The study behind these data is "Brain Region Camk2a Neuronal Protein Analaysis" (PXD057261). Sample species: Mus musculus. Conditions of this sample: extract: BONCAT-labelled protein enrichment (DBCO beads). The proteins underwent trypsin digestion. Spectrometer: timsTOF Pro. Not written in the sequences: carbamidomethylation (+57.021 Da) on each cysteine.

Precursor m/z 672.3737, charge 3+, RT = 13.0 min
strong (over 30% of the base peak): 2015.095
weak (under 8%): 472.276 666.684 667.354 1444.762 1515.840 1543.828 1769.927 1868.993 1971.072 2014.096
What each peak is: y4 472.276, b13 1444.762, b14 1543.828, b16 1769.927, b17 1868.993, a14 1515.840, precursor 2015.095
Best candidate: RPLRPQVVTDD(-h2o)GQVPEVK
Certainty: 10%
Other possibilities: RPLRPQVVTD(-h2o)DGQVPEVK, probability 10%; RPLRPQVVT(-h2o)DDGQVPEVK, probability 10%